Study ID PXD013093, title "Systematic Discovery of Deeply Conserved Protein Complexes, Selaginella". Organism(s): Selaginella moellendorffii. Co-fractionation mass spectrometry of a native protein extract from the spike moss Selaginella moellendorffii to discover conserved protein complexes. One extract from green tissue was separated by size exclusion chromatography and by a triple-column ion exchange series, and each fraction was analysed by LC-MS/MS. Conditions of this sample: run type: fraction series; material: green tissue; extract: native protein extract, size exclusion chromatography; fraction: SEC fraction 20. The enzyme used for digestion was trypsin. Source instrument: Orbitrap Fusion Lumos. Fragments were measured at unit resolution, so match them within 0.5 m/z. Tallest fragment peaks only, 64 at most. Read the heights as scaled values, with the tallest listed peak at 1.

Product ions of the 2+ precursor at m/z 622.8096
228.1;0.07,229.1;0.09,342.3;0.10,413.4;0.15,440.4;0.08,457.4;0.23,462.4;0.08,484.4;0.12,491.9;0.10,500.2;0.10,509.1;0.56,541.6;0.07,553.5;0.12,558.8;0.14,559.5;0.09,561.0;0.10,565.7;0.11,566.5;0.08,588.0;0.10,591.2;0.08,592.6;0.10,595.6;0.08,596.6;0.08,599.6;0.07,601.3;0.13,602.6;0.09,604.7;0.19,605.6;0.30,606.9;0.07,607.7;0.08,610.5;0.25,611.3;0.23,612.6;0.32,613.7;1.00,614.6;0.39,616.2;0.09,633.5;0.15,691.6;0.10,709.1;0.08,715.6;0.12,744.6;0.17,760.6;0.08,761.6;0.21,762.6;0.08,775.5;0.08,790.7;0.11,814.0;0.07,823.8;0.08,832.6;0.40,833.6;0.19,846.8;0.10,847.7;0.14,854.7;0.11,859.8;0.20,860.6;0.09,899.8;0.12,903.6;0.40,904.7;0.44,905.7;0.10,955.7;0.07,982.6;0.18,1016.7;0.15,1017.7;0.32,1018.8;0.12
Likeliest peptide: DILAAQDEVDR
Confidence: secure, 99%
Formula: C51H85N15O21
Theoretical neutral mass: 1243.6044 Da
Precursor mass error: +0.2 ppm
Share of listed intensity explained: 39%
Bonds covered: 7 of 10
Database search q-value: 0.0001
Organism: Selaginella moellendorffii
Ion assignments: 342.3 (b(3)), 413.4 (b(4)), 484.4 (b(5)), 509.1 (y(9)^2), 565.7 (y(10)^2), 595.6 (b(6)-17), 612.6 (b(6)), 613.7 (precursor-18^2), 633.5 (y(5)), 761.6 (y(6)), 762.6 (y(6) isotope), 832.6 (y(7)), 833.6 (y(7) isotope), 903.6 (y(8)), 955.7 (b(9)), 1016.7 (y(9))